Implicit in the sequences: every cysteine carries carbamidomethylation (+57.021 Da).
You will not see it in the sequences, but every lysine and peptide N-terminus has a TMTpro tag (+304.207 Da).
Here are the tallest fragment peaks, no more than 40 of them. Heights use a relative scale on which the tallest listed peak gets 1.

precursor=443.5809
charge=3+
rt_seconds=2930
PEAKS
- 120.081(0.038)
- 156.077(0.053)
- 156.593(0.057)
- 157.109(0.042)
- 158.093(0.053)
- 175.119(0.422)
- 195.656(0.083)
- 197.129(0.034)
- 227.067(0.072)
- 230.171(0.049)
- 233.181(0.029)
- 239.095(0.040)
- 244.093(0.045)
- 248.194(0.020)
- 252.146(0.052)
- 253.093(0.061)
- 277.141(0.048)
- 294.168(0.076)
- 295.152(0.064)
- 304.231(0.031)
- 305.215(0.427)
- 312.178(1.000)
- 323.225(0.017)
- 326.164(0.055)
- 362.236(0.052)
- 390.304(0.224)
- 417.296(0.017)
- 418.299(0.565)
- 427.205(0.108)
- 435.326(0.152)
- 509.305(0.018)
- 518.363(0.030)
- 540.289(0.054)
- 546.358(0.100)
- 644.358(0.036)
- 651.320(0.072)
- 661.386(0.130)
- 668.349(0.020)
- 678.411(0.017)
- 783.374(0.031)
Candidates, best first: {"LQDQLDHR": "99%"}
Modifications: only the fixed ones | Precursor mass error: +3.0 ppm | Share of listed intensity explained: 82% | Residues whose order the peaks leave open: none
Matched peaks:
y2	312.18
b1	418.30
cleaved tag	305.22
y1	175.12
a1	390.30
b3	661.39
y3	427.21
b2	546.36
y2-H2O	294.17
y5-NH3	651.32
y2-NH3	295.15
internal-DH	253.09
y2++	156.59
y5-NH3++	326.16
y4	540.29
y1-NH3	158.09
internal-QD	244.09
y1-H2O	157.11
b3-NH3	644.36
y6	783.37
a2	518.36
y5	668.35

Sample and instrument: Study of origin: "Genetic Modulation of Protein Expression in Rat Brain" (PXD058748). Biological source: Rattus norvegicus. Conditions of this sample: material: whole brain. The sample was digested using trypsin. MS2 spectra: HCD, acquired on Orbitrap Fusion.